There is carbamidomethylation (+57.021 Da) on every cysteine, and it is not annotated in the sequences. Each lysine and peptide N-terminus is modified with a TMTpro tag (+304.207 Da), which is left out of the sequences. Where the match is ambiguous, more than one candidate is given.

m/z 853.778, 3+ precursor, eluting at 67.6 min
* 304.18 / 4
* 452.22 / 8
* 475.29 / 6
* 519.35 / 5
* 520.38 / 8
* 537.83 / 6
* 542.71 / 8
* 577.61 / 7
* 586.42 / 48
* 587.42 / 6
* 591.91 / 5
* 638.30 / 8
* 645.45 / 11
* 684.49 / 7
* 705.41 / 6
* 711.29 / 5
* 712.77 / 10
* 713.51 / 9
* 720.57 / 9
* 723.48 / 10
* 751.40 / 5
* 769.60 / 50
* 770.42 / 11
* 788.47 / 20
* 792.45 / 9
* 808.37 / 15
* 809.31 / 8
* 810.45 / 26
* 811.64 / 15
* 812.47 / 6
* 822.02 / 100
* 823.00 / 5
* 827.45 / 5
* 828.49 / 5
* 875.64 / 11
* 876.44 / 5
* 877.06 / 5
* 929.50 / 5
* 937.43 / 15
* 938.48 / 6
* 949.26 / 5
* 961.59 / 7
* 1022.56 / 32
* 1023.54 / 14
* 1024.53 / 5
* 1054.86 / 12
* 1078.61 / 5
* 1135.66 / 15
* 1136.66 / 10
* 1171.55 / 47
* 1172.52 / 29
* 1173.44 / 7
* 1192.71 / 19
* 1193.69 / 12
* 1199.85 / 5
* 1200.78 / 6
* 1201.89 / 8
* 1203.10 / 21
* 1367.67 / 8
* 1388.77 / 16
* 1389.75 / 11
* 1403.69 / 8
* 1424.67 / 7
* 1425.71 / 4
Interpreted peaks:
| m/z | ion |
|---|---|
| 452.22 | y3 |
| 638.30 | y5 |
| 751.40 | y6 |
| 808.37 | y7 |
| 937.43 | y8 |
| 537.83 | y9++ |
| 1171.55 | y10 |
| 586.42 | y10++ |
| 1367.67 | y12 |
| 684.49 | y12++ |
| 1424.67 | y13 |
| 712.77 | y13++ |
| 769.60 | y14++ |
| 875.64 | y16++ |
| 475.29 | b2 |
| 723.48 | b4 |
| 810.45 | b5 |
| 1022.56 | b7 |
| 1135.66 | b8 |
| 1192.71 | b9 |
| 645.45 | b10++ |
| 1388.77 | b11 |
| 961.59 | b16++ |
| 1054.86 | b18++ |
| 705.41 | b4-H2O |
| 792.45 | b5-H2O |
| 809.31 | y7 iso1 |
| 811.64 | b5 iso1 |
| 938.48 | y8 iso1 |
| 1023.54 | b7 iso1 |
| 1136.66 | b8 iso1 |
| 1172.52 | y10 iso1 |
| 1193.69 | b9 iso1 |
| 1389.75 | b11 iso1 |
| 1425.71 | y13 iso1 |
Proposed peptides:
- AVTFSPDLGPVPHEGLGEYNR (99%)
Modified residues: only the fixed ones
Molecular formula: C109[13C]7H176N28[15N]2O35
Explained intensity: 63%
Source protein: Calmodulin-regulated spectrin-associated protein 3 (CAMSAP3, Q9P1Y5)
Protein's organism: Homo sapiens

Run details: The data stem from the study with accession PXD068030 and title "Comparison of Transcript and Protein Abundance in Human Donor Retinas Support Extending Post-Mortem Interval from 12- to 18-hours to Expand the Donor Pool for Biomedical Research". Species: Homo sapiens. Experimental condition: material: retina (macular punch inferior to fovea); mixed in multiplex: post-mortem interval 12 h and 18 h, 7 donors; fraction: high pH fraction 23% acetonitrile. The sample was digested using trypsin. For these measurements the instrument was Orbitrap Eclipse and fragmentation was done by CID. Fragment masses are of low resolution, good to about 0.5 m/z.